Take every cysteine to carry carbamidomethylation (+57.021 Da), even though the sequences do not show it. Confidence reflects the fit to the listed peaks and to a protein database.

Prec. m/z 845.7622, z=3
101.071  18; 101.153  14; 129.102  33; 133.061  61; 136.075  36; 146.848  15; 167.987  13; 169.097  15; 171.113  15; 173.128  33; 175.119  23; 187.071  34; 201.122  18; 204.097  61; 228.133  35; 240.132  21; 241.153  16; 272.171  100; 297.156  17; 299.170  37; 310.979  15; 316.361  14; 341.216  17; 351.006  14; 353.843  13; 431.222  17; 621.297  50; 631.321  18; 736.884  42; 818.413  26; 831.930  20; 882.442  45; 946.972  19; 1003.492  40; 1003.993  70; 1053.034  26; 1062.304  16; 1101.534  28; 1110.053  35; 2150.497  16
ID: KQVGESVARPAWYYQQNVGGLAN
Reliability: 90%
Next best: none
Molecular formula: C113H171N33O34
Monoisotopic mass: 2534.2666 Da
Share of listed intensity explained: 57%
Bond coverage: 8 of 22
Stretches of unproven order: K1-Y13, Q16-N17
Marked peaks: {"y1": 133.061, "y2": 204.097, "y5": 431.222, "b13²⁺": 736.884, "b14²⁺": 818.413, "b15²⁺": 882.442, "b17²⁺": 1003.492, "b18²⁺": 1053.034, "b20²⁺": 1110.053, "y2-NH3": 187.071, "y3-H2O": 299.170, "b2-NH3": 240.132, "b20-NH3²⁺": 1101.534, "internal-PA": 169.097, "internal-VA": 171.113, "internal-QV": 228.133, "imm(Q)": 101.071, "imm(Y)": 136.075, "b17²⁺ isotope": 1003.993}

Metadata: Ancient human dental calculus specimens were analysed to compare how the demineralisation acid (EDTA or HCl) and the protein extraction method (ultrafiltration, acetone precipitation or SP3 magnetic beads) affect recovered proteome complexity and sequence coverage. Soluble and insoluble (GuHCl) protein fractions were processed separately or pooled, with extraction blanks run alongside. Sample conditions: organism: Homo sapiens; material: ancient dental calculus; protein fraction: insoluble (GuHCl). The proteins were cleaved with trypsin.